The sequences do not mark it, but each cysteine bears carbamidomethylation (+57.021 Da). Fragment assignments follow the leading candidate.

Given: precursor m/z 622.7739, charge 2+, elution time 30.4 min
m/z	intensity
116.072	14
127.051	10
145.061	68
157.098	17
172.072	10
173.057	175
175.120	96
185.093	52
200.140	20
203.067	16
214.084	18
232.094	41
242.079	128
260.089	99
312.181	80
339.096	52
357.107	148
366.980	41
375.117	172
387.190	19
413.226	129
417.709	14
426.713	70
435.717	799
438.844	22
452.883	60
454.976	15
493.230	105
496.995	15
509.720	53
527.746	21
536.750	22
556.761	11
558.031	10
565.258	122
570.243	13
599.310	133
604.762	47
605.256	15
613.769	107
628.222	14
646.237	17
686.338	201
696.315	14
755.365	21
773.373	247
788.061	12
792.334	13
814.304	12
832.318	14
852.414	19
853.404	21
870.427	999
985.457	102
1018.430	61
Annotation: 175.12 y1, 312.18 y2, 413.23 y3, 599.31 y4, 686.34 y5, 773.37 y6, 387.19 y6^2+, 870.43 y7, 435.72 y7^2+, 985.46 y8, 493.23 y8^2+, 536.75 y9^2+, 565.26 y10^2+, 173.06 b2, 260.09 b3, 375.12 b4, 646.24 b7, 832.32 b8, 755.37 y6-18, 852.41 y7-18, 853.40 y7-17, 426.71 y7-18^2+, 527.75 y9-18^2+, 242.08 b3-18, 357.11 b4-18, 628.22 b7-18, 814.30 b8-18, 145.06 a2, 232.09 a3, 613.77 precursor-18^2+, 157.10 int(PS-28), 185.09 int(PS), 203.07 int(SD), 696.32 int(PSSWTH)
Likeliest peptide: N[Deamidated]GSDPSSWTHR
How sure: near certain
Competing matches: n/a
Matched intensity: 89%; Backbone bonds with an ion: 10 of 10; From protein: Ran-binding protein 3-like (RANBP3L, Q86VV4); Protein positions: 449-459; Stretches of unproven order: none

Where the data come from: In terms of species, the sample is from Homo sapiens. Digestion of the proteins employed trypsin. Fragmentation | HCD.